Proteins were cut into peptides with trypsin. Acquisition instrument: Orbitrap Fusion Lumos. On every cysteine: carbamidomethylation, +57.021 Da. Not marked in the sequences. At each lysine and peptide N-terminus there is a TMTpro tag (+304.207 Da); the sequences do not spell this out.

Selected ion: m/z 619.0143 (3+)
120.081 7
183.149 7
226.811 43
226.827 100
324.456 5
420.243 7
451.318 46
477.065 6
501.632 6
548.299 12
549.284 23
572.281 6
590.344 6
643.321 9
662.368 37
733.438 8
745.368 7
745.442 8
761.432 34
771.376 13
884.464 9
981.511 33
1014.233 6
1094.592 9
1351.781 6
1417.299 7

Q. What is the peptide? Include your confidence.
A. DELVIPIQAYAYR (99%)

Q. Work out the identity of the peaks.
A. y4 at 572.281; y5 at 643.321; y6 at 771.376; y7 at 884.464; y8 at 981.511; y9 at 1094.592; b1 at 420.243; b2 at 549.284; b3 at 662.368; b4 at 761.432; a4 at 733.438